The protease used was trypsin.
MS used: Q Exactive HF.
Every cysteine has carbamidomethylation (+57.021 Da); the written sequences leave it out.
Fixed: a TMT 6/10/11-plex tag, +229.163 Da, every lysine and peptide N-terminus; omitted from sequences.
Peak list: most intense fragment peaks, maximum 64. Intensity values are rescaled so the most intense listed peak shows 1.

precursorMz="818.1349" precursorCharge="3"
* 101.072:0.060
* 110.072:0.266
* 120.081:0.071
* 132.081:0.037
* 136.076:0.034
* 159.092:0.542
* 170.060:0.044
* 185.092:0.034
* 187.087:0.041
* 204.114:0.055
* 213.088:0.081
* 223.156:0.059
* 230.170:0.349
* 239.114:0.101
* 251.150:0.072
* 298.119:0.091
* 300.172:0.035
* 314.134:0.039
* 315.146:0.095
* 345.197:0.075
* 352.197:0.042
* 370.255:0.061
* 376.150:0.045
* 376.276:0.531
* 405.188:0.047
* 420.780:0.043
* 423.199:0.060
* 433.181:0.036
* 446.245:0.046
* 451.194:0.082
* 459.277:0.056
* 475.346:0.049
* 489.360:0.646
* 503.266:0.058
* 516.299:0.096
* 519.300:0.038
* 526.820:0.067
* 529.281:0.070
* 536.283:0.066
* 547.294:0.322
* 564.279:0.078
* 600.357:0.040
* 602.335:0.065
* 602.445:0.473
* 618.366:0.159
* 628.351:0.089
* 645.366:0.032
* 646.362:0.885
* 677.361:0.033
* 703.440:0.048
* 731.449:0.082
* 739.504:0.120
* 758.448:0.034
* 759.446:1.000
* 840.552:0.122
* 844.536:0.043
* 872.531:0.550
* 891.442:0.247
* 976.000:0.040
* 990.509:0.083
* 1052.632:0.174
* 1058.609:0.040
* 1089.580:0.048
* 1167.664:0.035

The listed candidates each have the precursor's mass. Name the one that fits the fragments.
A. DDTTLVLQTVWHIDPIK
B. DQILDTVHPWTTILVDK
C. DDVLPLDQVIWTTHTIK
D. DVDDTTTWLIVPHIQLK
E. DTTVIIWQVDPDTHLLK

It is E, DTTVIIWQVDPDTHLLK. Matched b and y ion counts: 3 for A, 2 for B, 3 for C, 3 for D and 17 for E.

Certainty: near certain, 99%
Fragment assignments: y1 at 376.276; y2 at 489.360; y3 at 602.445; y4 at 739.504; y4++ at 370.255; y5 at 840.552; y5++ at 420.780; y7 at 1052.632; y7++ at 526.820; y8 at 1167.664; b1 at 345.197; b2 at 446.245; b3 at 547.294; b4 at 646.362; b5 at 759.446; b6 at 872.531; b7 at 1058.609; b3-H2O at 529.281; b4-H2O at 628.351; a3 at 519.300; a4 at 618.366; a5 at 731.449; a6 at 844.536; DP-CO internal at 185.092; DP internal at 213.088; HL-CO internal at 223.156; TH internal at 239.114; HL internal at 251.150; IW internal at 300.172; PDT internal at 314.134; WQ internal at 315.146; THL internal at 352.197; PDTH internal at 451.194; PDTHL internal at 564.279; PDTHLL internal at 677.361; Imm-Q at 101.072; Imm-H at 110.072; Imm-W at 159.092; whole tag at 230.170